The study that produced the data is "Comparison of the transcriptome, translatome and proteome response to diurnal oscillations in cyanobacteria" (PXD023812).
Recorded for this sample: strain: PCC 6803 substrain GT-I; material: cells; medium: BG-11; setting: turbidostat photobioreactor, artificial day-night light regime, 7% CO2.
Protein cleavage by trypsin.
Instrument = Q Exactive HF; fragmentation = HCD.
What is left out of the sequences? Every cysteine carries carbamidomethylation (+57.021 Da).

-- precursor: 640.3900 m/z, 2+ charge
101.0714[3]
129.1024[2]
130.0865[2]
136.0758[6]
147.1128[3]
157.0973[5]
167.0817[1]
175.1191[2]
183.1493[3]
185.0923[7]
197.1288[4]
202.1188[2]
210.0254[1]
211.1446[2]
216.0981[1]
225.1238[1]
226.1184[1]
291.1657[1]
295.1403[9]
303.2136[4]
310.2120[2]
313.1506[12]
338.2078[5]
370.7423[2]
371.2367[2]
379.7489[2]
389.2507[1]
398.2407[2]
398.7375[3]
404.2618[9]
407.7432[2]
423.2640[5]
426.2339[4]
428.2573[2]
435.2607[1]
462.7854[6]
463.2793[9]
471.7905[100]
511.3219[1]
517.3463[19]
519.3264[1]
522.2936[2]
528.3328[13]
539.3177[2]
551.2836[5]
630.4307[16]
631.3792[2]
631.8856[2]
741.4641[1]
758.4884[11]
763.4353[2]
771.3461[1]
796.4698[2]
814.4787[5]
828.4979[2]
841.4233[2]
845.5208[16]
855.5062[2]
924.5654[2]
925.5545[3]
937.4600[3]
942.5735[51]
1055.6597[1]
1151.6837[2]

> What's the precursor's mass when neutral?
1278.765 Da. Working: subtract the proton mass 1.00728 from the m/z, then multiply by 2.

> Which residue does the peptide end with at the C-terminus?
Lysine (K)

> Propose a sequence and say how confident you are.
[Gln->pyro-Glu]-QILPSQILTRK
Certainty: 99%

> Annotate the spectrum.
y8++ at 471.79; y8 at 942.57; y4 at 517.35; y5 at 630.43; y7 at 845.52; y9++ at 528.33; internal PSQ at 313.15; y6 at 758.49; y3 at 404.26; y8-NH3++ at 463.28; internal PSQ-H2O at 295.14; internal PS at 185.09; y8-H2O++ at 462.79; y7++ at 423.26; b3 at 338.21; internal PS-CO at 157.10; internal LPSQ at 426.23; a2 at 197.13; y2 at 303.21; y8-NH3 at 925.55; y1 at 147.11; immonium Q at 101.07; internal LP-CO at 183.15; y1-H2O at 129.10; p-H2O++ isotope at 631.89; y6++ at 379.75; internal PSQIL at 539.32; y7-NH3 at 828.50; internal LP at 211.14; y8-H2O at 924.57; a3 at 310.21; y6-H2O++ at 370.74; y6-NH3++ at 371.24; p-H2O++ at 631.38; y1-NH3 at 130.09; b7 at 763.44; b5 at 522.29; y6-NH3 at 741.46; b2 at 225.12; b4 at 435.26; y9 at 1055.66; internal PS-H2O at 167.08; internal SQ at 216.10; y9-H2O++ at 519.33

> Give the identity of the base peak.
You are looking at y8++ at m/z 471.7905, which corresponds to the last 8 residues (PSQILTRK), charge 2+.

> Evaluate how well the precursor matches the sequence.
Error in ppm: -0.4 (calculated m/z 640.3903).

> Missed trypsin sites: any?
The enzyme failed to cut after R10, giving a count of 1.

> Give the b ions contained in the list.
b2, b3, b4, b5 and b7.